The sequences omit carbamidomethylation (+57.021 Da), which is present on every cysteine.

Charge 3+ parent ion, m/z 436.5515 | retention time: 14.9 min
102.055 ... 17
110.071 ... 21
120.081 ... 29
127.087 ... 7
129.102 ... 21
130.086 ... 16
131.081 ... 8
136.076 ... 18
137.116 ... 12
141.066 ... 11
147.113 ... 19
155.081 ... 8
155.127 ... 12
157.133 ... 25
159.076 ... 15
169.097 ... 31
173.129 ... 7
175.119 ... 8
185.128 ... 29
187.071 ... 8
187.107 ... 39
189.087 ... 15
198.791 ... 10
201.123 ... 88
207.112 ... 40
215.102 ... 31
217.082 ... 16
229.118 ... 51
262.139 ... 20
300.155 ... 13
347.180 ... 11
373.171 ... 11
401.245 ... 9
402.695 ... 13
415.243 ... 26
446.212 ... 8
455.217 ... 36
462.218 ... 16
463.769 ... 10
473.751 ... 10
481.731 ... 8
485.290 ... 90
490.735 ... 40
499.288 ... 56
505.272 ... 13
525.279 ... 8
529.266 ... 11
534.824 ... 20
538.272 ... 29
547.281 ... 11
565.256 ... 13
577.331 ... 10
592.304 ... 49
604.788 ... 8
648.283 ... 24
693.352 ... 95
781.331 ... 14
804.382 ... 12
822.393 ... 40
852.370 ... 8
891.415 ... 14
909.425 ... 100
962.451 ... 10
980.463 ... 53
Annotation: y1 +K 147.113; y2 +D 262.139; y4 +SR 505.272; y5 +S 592.304; y6 +T 693.352; y6(2+) 347.180; y7 +E 822.393; y8 +S 909.425; y8(2+) 455.217; y9 +A 980.463; y9(2+) 490.735; y10(2+) +L 547.281; y11(2+) +D 604.788; b2 +VD 215.102; y1-18 129.102; y1-17 130.086; y7-18 804.382; y7-18(2+) 402.695; y8-18 891.415; y8-18(2+) 446.212; y9-18 962.451; y9-18(2+) 481.731; y10-18(2+) 538.272; a2 187.107; internal AS-28 131.081; internal AS-18 141.066; internal LA-28 157.133; internal AS 159.076; internal LA 185.128; internal TS 189.087; internal DL-28 201.123; internal SE 217.082; internal DL 229.118; internal DLA 300.155; immonium E 102.055
Candidates:
1. VDLASETSSRDK - 99%
Theoretical neutral mass: 1306.6365 Da
Mass error: -2.9 ppm
Intensity explained: 64%
Bond coverage: 10 of 11
Protein: RNA-binding protein 34 (RBM34, P42696)
Residues: 275-286
Species: Homo sapiens

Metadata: The sample originates from Homo sapiens. Experimental condition: strain: HEK293; material: cells; extract: total proteome; method: SILAC labelling; fraction: 08. Digest: trypsin. Fragmentation: HCD.